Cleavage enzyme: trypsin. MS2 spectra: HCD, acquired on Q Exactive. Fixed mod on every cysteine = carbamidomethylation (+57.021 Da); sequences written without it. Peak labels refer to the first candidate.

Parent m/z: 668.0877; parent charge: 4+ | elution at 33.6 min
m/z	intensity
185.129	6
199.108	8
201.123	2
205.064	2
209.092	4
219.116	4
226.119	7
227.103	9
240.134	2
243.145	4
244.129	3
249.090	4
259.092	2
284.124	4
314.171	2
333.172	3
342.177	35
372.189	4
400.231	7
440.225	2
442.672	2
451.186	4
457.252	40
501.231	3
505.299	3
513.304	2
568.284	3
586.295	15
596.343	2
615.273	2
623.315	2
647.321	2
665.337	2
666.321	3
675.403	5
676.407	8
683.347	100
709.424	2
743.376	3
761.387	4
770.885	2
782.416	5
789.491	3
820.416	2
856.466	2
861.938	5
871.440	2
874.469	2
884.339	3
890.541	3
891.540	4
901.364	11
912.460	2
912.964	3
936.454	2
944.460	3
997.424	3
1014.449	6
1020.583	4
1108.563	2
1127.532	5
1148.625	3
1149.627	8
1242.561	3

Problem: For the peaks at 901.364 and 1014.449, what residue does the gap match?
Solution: The difference is 113.085, which corresponds to leucine or isoleucine (L/I), residue mass 113.084.

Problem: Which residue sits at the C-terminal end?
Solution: Arginine, written R.

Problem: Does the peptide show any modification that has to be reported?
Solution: Yes. To be listed: oxidation on M17.

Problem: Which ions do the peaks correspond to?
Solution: 199.108 PE-CO internal, 201.123 VT internal, 209.092 PE-H2O internal, 226.119 b2-NH3, 227.103 PE internal, 243.145 b2, 244.129 DK internal, 249.090 TM(ox) internal, 259.092 EE internal, 284.124 PEG internal, 333.172 y7-H2O++, 342.177 y7++, 372.189 b3, 400.231 y4, 440.225 y5-NH3, 442.672 b8-NH3++, 451.186 b8++, 457.252 y5, 501.231 b4, 568.284 y6-H2O, 586.295 y6, 615.273 b5, 665.337 y7-H2O, 666.321 y7-NH3, 683.347 y7, 770.885 b14++, 782.416 y8, 820.416 b15++, 861.938 b16-H2O++, 884.339 b8-NH3, 901.364 b8, 944.460 b17++, 997.424 b9-NH3, 1014.449 b9, 1127.532 b10, 1242.561 b11

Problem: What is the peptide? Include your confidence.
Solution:
1. NKEENGNDLIDKIGVTM(ox)VPEGPAGR: firm